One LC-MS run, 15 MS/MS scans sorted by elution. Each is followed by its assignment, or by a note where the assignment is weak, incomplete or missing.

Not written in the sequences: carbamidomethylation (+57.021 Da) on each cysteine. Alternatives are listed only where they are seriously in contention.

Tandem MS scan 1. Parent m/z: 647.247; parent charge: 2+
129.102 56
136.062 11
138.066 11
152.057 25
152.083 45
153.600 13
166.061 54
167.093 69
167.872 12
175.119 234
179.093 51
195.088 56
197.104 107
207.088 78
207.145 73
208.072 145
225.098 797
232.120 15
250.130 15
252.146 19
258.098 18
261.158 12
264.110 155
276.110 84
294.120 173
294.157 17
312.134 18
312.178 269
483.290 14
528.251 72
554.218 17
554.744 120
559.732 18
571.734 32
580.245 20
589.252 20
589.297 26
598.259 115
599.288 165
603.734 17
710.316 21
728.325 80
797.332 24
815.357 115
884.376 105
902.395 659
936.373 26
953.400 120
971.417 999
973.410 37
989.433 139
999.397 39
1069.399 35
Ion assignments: 175.119 y1 +R | 312.178 y2 +H | 528.251 y4 +SE | 599.288 y5 +A | 728.325 y6 +E | 815.357 y7 +S | 902.395 y8 +S | 1069.399 y9 +S[+79.9663] | 603.734 y10^2 +H | 225.098 b2 +SH | 710.316 y6-H2O | 884.376 y8-H2O | 971.417 y9-H3PO4 | 554.744 y10-H3PO4^2 | 207.088 b2-H2O | 294.120 b3-H3PO4 | 197.104 a2 | 598.259 precursor-H3PO4^2
Candidate: SHS[+79.9663]SSEASEHR, probability 95%

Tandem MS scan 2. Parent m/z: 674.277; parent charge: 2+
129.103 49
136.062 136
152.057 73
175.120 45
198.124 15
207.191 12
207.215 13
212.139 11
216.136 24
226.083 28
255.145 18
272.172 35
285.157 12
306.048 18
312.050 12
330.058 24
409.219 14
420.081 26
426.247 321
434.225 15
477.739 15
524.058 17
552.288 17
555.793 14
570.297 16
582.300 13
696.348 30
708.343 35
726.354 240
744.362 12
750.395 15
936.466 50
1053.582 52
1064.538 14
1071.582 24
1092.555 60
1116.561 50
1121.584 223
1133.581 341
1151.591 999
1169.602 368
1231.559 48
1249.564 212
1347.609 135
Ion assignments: 175.120 y1 +R | 272.172 y2 +P | 426.247 y4 +PG | 255.145 y2-NH3 | 409.219 y4-NH3 | 582.300 y6-H3PO4 | 434.225 y8-H3PO4^2 | 477.739 y9-H3PO4^2 | 198.124 b2-H3PO4 | 285.157 b3-H3PO4 | 570.297 b5-H3PO4
Candidate: S[+79.9663]KSRESS[+79.9663]PGPR, probability 55%; or SKS[+79.9663]RESS[+79.9663]PGPR, probability 25%; or S[+79.9663]KSRES[+79.9663]SPGPR, probability 5%; or other, probability 15%

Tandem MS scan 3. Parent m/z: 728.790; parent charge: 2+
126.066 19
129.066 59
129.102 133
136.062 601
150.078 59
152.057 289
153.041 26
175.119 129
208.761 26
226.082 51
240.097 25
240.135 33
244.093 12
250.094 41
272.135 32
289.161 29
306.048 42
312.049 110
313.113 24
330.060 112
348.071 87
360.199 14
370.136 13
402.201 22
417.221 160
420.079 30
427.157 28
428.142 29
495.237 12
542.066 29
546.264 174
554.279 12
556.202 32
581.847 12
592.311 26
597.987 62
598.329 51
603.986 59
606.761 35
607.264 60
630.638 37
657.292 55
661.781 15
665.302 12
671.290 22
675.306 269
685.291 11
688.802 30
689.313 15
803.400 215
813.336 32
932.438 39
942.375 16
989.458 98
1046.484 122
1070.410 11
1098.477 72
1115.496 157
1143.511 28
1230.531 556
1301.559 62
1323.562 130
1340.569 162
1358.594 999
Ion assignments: 175.119 y1 +R | 289.161 y2 +N | 360.199 y3 +A | 417.221 y4 +G | 546.264 y5 +E | 675.306 y6 +E | 803.400 y7 +K | 402.201 y7^2 | 932.438 y8 +E | 989.458 y9 +G | 495.237 y9^2 | 1046.484 y10 +G | 129.066 b2 +GA | 244.093 b3 +D | 272.135 y2-NH3 | 657.292 y6-H2O | 1115.496 y11-H3PO4 | 1230.531 y12-H3PO4 | 1301.559 y13-H3PO4 | 226.082 b3-H2O | 313.113 b4-H3PO4 | 370.136 b5-H3PO4 | 427.157 b6-H3PO4 | 556.202 b7-H3PO4 | 813.336 b9-H3PO4 | 942.375 b10-H3PO4
Candidate: GADS[+79.9663]GGEKEEGANR, probability 99%

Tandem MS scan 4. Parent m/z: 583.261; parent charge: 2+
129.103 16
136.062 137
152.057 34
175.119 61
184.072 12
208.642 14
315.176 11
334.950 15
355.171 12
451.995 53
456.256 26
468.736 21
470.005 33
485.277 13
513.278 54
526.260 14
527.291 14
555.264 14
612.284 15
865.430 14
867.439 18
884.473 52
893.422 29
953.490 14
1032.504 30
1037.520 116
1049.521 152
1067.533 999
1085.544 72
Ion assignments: 175.119 y1 +R | 456.256 y4 +PPS | 513.278 y5 +G | 884.473 y9 | 867.439 y9-NH3 | 953.490 y10-H3PO4 | 184.072 b3-H3PO4 | 555.264 b7-H3PO4 | 612.284 b8-H3PO4 | 355.171 b9-H3PO4^2 | 893.422 b11-H3PO4
Candidate: GGS[+79.9663]GGTRGPPSR, probability 90%

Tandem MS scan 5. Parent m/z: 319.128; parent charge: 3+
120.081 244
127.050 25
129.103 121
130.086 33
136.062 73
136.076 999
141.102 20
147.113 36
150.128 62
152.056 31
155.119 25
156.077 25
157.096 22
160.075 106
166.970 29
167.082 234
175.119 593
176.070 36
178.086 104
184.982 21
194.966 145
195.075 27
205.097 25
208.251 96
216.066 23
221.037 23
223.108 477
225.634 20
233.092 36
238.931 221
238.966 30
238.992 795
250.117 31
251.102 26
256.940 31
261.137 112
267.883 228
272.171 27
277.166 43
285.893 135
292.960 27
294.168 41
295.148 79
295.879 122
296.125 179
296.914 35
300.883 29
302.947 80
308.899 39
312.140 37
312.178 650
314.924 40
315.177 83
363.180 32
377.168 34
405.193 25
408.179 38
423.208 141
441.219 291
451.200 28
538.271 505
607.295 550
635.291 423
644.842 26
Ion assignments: 175.119 y1 +R | 312.178 y2 +H | 441.219 y3 +E | 538.271 y4 +P | 251.102 b2 +SY | 294.168 y2-H2O | 295.148 y2-NH3 | 423.208 y3-H2O | 607.295 y5-H3PO4 | 233.092 b2-H2O | 223.108 a2 | 136.076 immonium Y
Candidate: SYS[+79.9663]PEHR, probability 95%

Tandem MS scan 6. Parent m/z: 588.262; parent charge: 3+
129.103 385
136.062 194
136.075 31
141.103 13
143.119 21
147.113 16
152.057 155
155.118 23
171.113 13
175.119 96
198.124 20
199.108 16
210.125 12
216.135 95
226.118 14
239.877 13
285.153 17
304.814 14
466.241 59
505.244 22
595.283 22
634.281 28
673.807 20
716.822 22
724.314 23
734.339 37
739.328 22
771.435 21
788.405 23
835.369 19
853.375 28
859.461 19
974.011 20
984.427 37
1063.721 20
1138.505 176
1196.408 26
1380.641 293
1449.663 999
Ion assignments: 175.119 y1 +R | 466.241 y3 +YQ | 595.283 y4 +E | 853.375 y6 +EE | 505.244 y7^2 +R | 1138.505 y8 +E | 634.281 y9^2 +E | 1380.641 y10 +I | 216.135 b2 +SK | 835.369 y6-H2O | 1449.663 y11-H3PO4 | 198.124 b2-H2O | 199.108 b2-NH3 | 285.153 b3-H3PO4 | 136.075 immonium Y
Candidate: SKS[+79.9663]IEEREEEYQR, probability 65%; or S[+79.9663]KSIEEREEEYQR, probability 35%

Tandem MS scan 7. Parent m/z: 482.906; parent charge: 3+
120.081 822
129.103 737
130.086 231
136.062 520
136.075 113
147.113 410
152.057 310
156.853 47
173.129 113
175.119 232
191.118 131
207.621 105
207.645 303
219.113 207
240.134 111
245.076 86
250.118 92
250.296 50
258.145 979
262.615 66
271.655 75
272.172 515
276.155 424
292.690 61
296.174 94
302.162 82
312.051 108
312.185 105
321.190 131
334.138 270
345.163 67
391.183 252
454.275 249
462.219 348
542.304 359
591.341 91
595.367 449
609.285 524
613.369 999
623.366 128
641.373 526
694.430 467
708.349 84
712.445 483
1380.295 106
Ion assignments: 147.113 y1 +K | 276.155 y2 +E | 391.183 y3 +D | 462.219 y4 +A | 609.285 y5 +F | 708.349 y6 +V | 129.103 y1-H2O | 130.086 y1-NH3 | 258.145 y2-H2O | 542.304 b5-H3PO4 | 271.655 b5-H3PO4^2 | 641.373 b6-H3PO4 | 321.190 b6-H3PO4^2 | 191.118 FA-CO internal | 219.113 FA internal | 245.076 DE internal | 334.138 FAD internal | 120.081 immonium F
Candidate: TKRSS[+79.9663]VVFADEK, probability 50%; or TKRS[+79.9663]SVVFADEK, probability 30%; or T[+79.9663]KRSSVVFADEK, probability 20%

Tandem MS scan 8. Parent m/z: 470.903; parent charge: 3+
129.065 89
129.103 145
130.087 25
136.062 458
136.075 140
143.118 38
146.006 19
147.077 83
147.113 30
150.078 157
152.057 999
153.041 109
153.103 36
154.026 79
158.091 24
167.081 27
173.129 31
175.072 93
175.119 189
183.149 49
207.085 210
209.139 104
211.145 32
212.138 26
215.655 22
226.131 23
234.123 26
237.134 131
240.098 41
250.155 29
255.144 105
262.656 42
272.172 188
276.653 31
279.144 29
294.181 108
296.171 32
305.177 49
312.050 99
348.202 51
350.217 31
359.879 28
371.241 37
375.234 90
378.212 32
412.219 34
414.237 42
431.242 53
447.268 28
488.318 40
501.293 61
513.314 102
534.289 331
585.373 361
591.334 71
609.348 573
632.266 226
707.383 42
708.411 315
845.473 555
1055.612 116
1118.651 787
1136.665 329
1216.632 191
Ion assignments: 175.119 y1 +R | 272.172 y2 +P | 371.241 y3 +V | 609.348 y5 +HT | 305.177 y5^2 | 708.411 y6 +V | 845.473 y7 +H | 1055.612 y9 +PL | 175.072 b2 +SS | 158.091 y1-NH3 | 255.144 y2-NH3 | 591.334 y5-H2O | 296.171 y5-H2O^2 | 414.237 y7-H2O^2 | 147.077 a2 | 348.202 PLH internal | 350.217 LHV internal
Candidate: SST[+79.9663]PLHVHTVPR, probability 85%; or S[+79.9663]STPLHVHTVPR, probability 5%; or SS[+79.9663]TPLHVHTVPR, probability 5%

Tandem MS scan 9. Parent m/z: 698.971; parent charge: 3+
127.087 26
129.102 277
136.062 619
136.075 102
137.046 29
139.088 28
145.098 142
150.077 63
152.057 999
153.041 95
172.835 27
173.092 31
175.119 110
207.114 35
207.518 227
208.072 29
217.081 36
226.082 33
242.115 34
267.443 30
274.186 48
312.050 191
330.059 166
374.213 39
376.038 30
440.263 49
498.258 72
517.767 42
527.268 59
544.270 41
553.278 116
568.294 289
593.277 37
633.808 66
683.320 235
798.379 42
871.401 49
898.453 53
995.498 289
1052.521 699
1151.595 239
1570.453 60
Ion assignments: 175.119 y1 +R | 374.213 y3 +QA | 568.294 y5 +GH | 683.320 y6 +D | 898.453 y8 +SK | 995.498 y9 +P | 498.258 y9^2 | 1052.521 y10 +G | 1151.595 y11 +V | 633.808 y12^2 +D | 798.379 y15^2 +SEL | 173.092 b2 +TA | 517.767 y10-H2O^2 | 242.115 b3-H3PO4 | 145.098 a2 | 217.081 SE internal
Candidate: TAS[+79.9663]CSELDVGPSKDGHQAR, probability 85%; or TASCS[+79.9663]ELDVGPSKDGHQAR, probability 5%; or T[+79.9663]ASCSELDVGPSKDGHQAR, probability 5%

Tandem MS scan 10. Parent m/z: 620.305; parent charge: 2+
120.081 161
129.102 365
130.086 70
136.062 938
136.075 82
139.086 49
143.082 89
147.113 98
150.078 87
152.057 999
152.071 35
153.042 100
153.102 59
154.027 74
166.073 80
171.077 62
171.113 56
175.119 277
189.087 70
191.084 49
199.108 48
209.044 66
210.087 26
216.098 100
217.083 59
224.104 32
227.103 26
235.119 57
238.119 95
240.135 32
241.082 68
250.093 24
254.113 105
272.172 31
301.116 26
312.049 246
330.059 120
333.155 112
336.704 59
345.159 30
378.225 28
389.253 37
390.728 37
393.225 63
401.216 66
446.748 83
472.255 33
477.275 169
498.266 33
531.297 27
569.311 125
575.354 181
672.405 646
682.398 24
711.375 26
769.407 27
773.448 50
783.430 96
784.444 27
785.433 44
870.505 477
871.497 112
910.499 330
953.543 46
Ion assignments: 175.119 y1 +R | 389.253 y3 +IT | 575.354 y5 +SV | 672.405 y6 +P | 336.704 y6^2 | 773.448 y7 +T | 870.505 y8 +P | 189.087 b2 +ST | 378.225 y7-H2O^2 | 953.543 y9-H3PO4 | 477.275 y9-H3PO4^2 | 171.077 b2-H2O
Candidate: STT[+79.9663]PTPSVITR, probability 99%

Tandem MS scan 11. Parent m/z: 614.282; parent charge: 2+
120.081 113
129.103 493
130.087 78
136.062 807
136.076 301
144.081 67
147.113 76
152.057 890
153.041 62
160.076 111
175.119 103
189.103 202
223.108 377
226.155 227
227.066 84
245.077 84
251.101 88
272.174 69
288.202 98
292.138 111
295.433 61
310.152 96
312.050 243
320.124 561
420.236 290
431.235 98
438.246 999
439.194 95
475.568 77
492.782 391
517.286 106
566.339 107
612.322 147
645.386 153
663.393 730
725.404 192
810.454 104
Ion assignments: 147.113 y1 +K | 438.246 y4 +PGH | 566.339 y5 +K | 663.393 y6 +P | 810.454 y7 +F | 251.101 b2 +SY | 129.103 y1-H2O | 130.087 y1-NH3 | 420.236 y4-H2O | 320.124 b3-H3PO4 | 223.108 a2 | 292.138 PGH internal | 517.286 PKPGH internal | 120.081 immonium F | 136.076 immonium Y
Candidate: SYS[+79.9663]FPKPGHK, probability 80%; or S[+79.9663]YSFPKPGHK, probability 15%

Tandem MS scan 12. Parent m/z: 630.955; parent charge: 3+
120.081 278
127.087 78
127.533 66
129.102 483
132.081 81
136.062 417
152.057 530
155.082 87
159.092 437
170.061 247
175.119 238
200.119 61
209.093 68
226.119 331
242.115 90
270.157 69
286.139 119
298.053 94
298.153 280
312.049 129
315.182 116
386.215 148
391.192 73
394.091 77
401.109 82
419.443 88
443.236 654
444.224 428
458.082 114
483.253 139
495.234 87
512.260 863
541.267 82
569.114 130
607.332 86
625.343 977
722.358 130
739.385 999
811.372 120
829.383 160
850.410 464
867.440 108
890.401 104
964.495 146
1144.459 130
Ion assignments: 175.119 y1 +R | 386.215 y4 +PGG | 443.236 y5 +G | 315.182 b2 +WK | 444.224 b3 +E | 829.383 b8 | 512.260 y6-H3PO4 | 625.343 y7-H3PO4 | 739.385 y8-H3PO4 | 867.440 y9-H3PO4 | 964.495 y10-H3PO4 | 298.153 b2-NH3 | 811.372 b8-H2O | 127.087 PG-CO internal | 155.082 PG internal | 226.119 PQ internal | 242.115 PGS internal | 159.092 immonium W
Candidate: WKEPGSSGPQNLS[+79.9663]GPGGR, probability 99%

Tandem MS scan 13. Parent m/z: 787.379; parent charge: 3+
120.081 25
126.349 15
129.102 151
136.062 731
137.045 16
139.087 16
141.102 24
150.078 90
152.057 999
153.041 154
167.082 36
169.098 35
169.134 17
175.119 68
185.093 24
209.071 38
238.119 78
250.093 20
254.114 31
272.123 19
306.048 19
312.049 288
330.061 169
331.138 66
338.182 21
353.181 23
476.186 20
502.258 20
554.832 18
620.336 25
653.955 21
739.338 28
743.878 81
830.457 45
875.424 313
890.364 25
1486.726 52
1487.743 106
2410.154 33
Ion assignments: 175.119 y1 +R | 875.424 y8 | 502.258 y9^2 +K | 1486.726 y14 | 743.878 y14^2 | 169.098 b2 +AP | 353.181 b4 +SP | 238.119 b3-H2O | 141.102 a2
Candidate: APSPAPS[+79.9663]SVPLGSEKPSSVSQDR, probability 35%; or APSPAPSS[+79.9663]VPLGSEKPSSVSQDR, probability 30%; or APS[+79.9663]PAPSSVPLGSEKPSSVSQDR, probability 25%

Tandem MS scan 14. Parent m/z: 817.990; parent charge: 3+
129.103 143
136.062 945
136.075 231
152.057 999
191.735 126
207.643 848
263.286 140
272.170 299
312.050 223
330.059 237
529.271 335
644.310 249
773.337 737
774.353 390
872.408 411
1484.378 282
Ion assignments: 272.170 y2 +PR | 529.271 y4 +QE | 773.337 y6 +ED | 872.408 y7 +V | 136.075 immonium Y
Candidate: YEKEFGDGS[+79.9663]DENEVEDQEPR, probability 75%; or Y[+79.9663]EKEFGDGSDENEVEDQEPR, probability 15%

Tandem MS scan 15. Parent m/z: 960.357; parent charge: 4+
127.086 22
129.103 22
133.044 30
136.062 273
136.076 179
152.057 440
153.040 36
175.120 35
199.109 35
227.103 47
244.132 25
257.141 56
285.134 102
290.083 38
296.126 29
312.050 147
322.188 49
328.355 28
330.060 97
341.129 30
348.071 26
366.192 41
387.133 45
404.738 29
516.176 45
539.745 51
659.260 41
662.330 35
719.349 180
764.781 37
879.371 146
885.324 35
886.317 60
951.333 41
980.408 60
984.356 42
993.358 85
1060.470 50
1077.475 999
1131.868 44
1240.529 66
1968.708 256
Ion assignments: 175.120 y1 +R | 322.188 y2 +F | 662.330 y5 +PNE | 719.349 y6 +G | 879.371 y7 +C | 980.408 y8 +T | 1077.475 y9 +P | 1240.529 y10 +Y | 285.134 b2 +HF | 659.260 b5 +VCD | 764.781 b12^2 | 1060.470 y9-NH3 | 366.192 b3-H2O | 885.324 b15-H3PO4^2 | 993.358 b17-H3PO4^2 | 257.141 a2 | 199.109 PT internal | 227.103 PE internal | 290.083 EC internal | 387.133 PEC internal | 516.176 PECE internal | 133.044 immonium C(cam) | 136.076 immonium Y
Candidate: HFVCDHDRDCADGS[+79.9663]DESPECEYPTCGPNEFR, probability 55%; or HFVCDHDRDCADGSDES[+79.9663]PECEYPTCGPNEFR, probability 35%

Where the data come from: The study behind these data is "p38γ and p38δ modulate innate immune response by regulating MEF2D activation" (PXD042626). Sample: Mus musculus. The study asks which substrates the alternative p38 kinases p38γ and p38δ phosphorylate in LPS-stimulated macrophages, using mice expressing kinase-inactive p38γ and lacking p38δ (KIKO), double knockout mice and wild type. Peritoneal macrophages, unstimulated or LPS-stimulated, were compared by phosphoproteomics in triplicate. Peritoneal macrophage lysate (0.5 mg) reduced with TCEP, alkylated with chloroacetamide, trypsin digested; TiO2 phosphopeptide enrichment, HLB desalting; nano reversed-phase LC 240-min gradient, Q Exactive, top-12 data-dependent HCD; PEAKS search. The peptides result from digestion with trypsin. Spectra from Q Exactive HF.